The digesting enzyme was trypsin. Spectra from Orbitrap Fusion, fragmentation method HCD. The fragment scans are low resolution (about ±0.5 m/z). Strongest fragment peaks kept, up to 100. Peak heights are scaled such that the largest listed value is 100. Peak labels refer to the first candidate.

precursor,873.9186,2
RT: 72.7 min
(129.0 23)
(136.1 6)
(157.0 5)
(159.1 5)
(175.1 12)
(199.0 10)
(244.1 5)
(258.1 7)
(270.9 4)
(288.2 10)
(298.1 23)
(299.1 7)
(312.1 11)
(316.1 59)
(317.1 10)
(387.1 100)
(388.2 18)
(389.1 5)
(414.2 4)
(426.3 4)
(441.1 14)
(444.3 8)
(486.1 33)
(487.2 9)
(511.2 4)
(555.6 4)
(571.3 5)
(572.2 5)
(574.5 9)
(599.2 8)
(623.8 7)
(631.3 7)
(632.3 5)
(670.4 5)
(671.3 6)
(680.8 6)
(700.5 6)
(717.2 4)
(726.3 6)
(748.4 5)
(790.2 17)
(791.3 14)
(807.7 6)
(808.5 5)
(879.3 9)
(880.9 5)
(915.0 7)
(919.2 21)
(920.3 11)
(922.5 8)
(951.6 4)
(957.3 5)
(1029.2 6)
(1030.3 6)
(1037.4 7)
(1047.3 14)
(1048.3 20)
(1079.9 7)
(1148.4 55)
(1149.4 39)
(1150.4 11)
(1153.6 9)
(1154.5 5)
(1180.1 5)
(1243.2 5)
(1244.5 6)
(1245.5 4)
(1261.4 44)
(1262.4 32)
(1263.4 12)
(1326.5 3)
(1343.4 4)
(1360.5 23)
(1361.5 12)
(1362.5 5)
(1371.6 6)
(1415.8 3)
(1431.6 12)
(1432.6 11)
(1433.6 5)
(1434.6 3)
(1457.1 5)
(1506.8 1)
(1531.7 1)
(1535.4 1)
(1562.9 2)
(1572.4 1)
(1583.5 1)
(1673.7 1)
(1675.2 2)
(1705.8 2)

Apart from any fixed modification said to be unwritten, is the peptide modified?
Yes, the peptide bears acetylation on the N-terminus.

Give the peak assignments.
387.1 b4
316.1 b3
1148.4 y9
1261.4 y10
1149.4 y9 13C
486.1 b5
1262.4 y10 13C
1360.5 y11
298.1 b3-H2O
919.2 y7
388.2 b4 13C
790.2 y6
441.1 y3
1047.3 y8
1431.6 y12
175.1 y1
1361.5 y11 13C
312.1 y2
920.3 y7 13C
1432.6 y12 13C
288.2 a3
199.0 b2-H2O
574.5 y9++
487.2 b5 13C
599.2 b6
631.3 y10++
1244.5 y10-NH3
1030.3 y8-NH3
680.8 y11++
957.3 b9
157.0 y1-H2O
571.3 a6
1245.5 y10-NH3 13C
1343.4 y11-NH3

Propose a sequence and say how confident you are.
1) [+42.0106]-SSVAVLTQESFDEHR	0.99

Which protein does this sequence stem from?
Vigilin (hdlbp.S, A0A1L8G4G8), residues 2 to 16; number of other genes with the same peptide: 1.

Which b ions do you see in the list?
b3, b4, b5, b6 and b9.

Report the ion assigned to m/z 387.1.
Peak m/z 387.1 -> b4: the first 4 residues (SSVA), charge 1+.